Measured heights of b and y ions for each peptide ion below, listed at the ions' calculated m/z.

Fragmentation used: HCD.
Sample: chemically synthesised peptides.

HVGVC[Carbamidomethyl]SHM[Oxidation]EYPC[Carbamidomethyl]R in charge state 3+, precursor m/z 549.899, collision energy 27
175.1190, 3 [y1]
237.1346, 35 [b2]
389.1767, 15 [b7²⁺]
393.2245, 2 [b4]
432.2024, 17 [y3]
436.1755, 2 [y6²⁺]
462.6944, 8 [b8²⁺]
504.7049, 6 [y7²⁺]
527.2157, 9 [b9²⁺]
548.2209, 3 [y8²⁺]
553.2551, 1 [b5]
595.2657, 11 [y4]
608.7473, 6 [b10²⁺]
628.2363, 9 [y9²⁺]
640.2872, 4 [b6]
677.7705, 3 [y10²⁺]
706.2812, 100 [y11²⁺]
724.3083, 21 [y5]
755.8154, 34 [y12²⁺]
777.3461, 2 [b7]
871.3437, 12 [y6]
1008.4026, 2 [y7]
1095.4346, 2 [y8]

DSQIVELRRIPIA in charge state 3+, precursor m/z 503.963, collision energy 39
203.0663, 11 [b2]
203.1390, 3 [y2]
300.1918, 11 [y3]
331.1248, 4 [b3]
413.2758, 2 [y4]
419.7847, 42 [y7²⁺]
484.3060, 15 [y8²⁺]
533.8402, 70 [y9²⁺]
569.3770, 5 [y5]
590.3823, 100 [y10²⁺]
654.4115, 46 [y11²⁺]
697.9276, 7 [y12²⁺]
725.4781, 1 [y6]

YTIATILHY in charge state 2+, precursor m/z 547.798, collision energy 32
182.0812, 49 [y1]
265.1183, 41 [b2]
319.1401, 100 [y2]
432.2242, 28 [y3]
545.3082, 9 [y4]
646.3559, 38 [y5]
717.3930, 75 [y6]
830.4771, 62 [y7]
931.5247, 25 [y8]

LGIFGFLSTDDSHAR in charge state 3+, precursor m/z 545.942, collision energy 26
171.1128, 14 [b2]
175.1190, 3 [y1]
235.6271, 2 [y4²⁺]
246.1561, 5 [y2]
284.1969, 26 [b3]
293.1406, 2 [y5²⁺]
350.6541, 2 [y6²⁺]
383.2150, 3 [y3]
401.1779, 5 [y7²⁺]
431.2653, 3 [b4]
444.6939, 21 [y8²⁺]
470.2470, 7 [y4]
488.2867, 2 [b5]
501.2360, 28 [y9²⁺]
574.7702, 20 [y10²⁺]
585.2739, 11 [y5]
603.2809, 77 [y11²⁺]
635.3552, 5 [b6]
676.8151, 100 [y12²⁺]
700.3009, 13 [y6]
733.3572, 9 [y13²⁺]
761.8679, 28 [y14²⁺]
801.3486, 19 [y7]
888.3806, 47 [y8]
1001.4647, 15 [y9]
1148.5331, 2 [y10]
1205.5546, 4 [y11]

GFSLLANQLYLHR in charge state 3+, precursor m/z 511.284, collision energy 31
175.1190, 31 [y1]
205.0972, 51 [b2]
292.1292, 27 [b3]
294.6663, 5 [y4²⁺]
312.1779, 37 [y2]
351.2083, 3 [y5²⁺]
405.2133, 3 [b4]
415.2376, 5 [y6²⁺]
425.2619, 50 [y3]
472.2591, 27 [y7²⁺]
507.7776, 61 [y8²⁺]
518.2973, 2 [b5]
564.3196, 88 [y9²⁺]
588.3253, 100 [y4]
589.3344, 30 [b6]
620.8617, 22 [y10²⁺]
664.3777, 63 [y11²⁺]
701.4093, 56 [y5]
703.3774, 4 [b7]
829.4679, 26 [y6]
943.5108, 42 [y7]
944.5200, 20 [b9]
1014.5479, 46 [y8]
1127.6320, 14 [y9]

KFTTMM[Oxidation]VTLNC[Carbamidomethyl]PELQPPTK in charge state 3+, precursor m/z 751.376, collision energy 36
147.1128, 14 [y1]
248.1605, 2 [y2]
276.1707, 3 [b2]
345.2133, 13 [y3]
378.6746, 3 [b6²⁺]
442.2660, 100 [y4]
455.2556, 4 [y8²⁺]
478.7326, 2 [b8²⁺]
570.3246, 3 [y5]
609.3065, 8 [b5]
683.4086, 7 [y6]
756.3419, 8 [b6]
812.4512, 8 [y7]
855.4103, 7 [b7]
909.5040, 24 [y8]
938.4543, 9 [y16²⁺]
956.4580, 7 [b8]
1183.5850, 3 [b10]